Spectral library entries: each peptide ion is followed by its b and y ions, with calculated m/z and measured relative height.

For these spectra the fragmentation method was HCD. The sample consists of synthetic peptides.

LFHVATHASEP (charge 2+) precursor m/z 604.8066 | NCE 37
116.071 887 y1
245.113 15 y2
261.160 81 b2
335.190 14 b6^2
398.219 999 b3
403.719 441 b7^2
439.238 190 b8^2
474.730 27 y9^2
482.754 131 b9^2
497.287 193 b4
540.241 44 y5
547.275 38 b10^2
548.265 21 y10^2
568.324 153 b5
669.372 195 b6
712.326 44 y7
806.431 58 b7
811.394 26 y8
877.468 69 b8
948.453 39 y9
964.500 43 b9

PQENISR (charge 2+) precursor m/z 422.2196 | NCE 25
175.119 236 y1
226.119 411 b2
355.161 92 b3
489.278 129 y4
618.321 999 y5
746.379 598 y6

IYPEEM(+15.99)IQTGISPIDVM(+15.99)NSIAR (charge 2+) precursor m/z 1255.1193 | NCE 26
175.119 183 y1
246.156 179 y2
446.272 91 y4
560.315 68 y5
632.293 74 b5
707.350 116 y6
779.328 197 b6
806.419 205 y7
892.412 250 b7
921.446 225 y8
1020.471 153 b8
1117.046 359 y20^2
1121.518 125 b9
1131.583 613 y10
1178.540 96 b10
1218.615 999 y11
1291.624 175 b11
1331.699 57 y12
1378.656 78 b12
1388.720 338 y13
1489.768 211 y14
1617.827 184 y15

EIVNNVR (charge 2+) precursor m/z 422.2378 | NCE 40
175.119 593 y1
243.134 83 b2
274.187 141 y2
388.230 261 y3
502.273 999 y4
601.342 903 y5
714.426 25 y6

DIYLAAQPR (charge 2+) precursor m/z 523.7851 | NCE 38
175.119 318 y1
229.118 781 b2
272.172 218 y2
392.182 182 b3
400.230 77 y3
471.267 325 y4
542.305 999 y5
655.389 520 y6
818.452 491 y7

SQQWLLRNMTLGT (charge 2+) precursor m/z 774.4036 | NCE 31
120.066 152 y1
177.087 222 y2
216.098 999 b2
290.171 120 y3
344.156 746 b3
391.219 70 y4
456.756 65 b7^2
513.778 243 b8^2
522.259 22 y5
530.236 396 b4
579.298 145 b9^2
629.822 195 b10^2
643.320 283 b5
686.364 30 b11^2
714.874 35 b12^2
756.404 206 b6
792.403 656 y7
905.487 691 y8
912.505 327 b7
1018.571 678 y9
1026.548 287 b8
1157.588 394 b9
1204.651 729 y10
1258.636 647 b10
1332.709 361 y11
1371.720 189 b11

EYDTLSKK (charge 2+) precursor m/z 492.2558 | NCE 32
147.113 888 y1
275.208 209 y2
288.689 99 y5^2
293.113 61 b2
346.203 159 y6^2
362.240 718 y3
427.735 174 y7^2
475.324 505 y4
576.372 542 y5
691.398 999 y6
837.399 221 b7
854.462 142 y7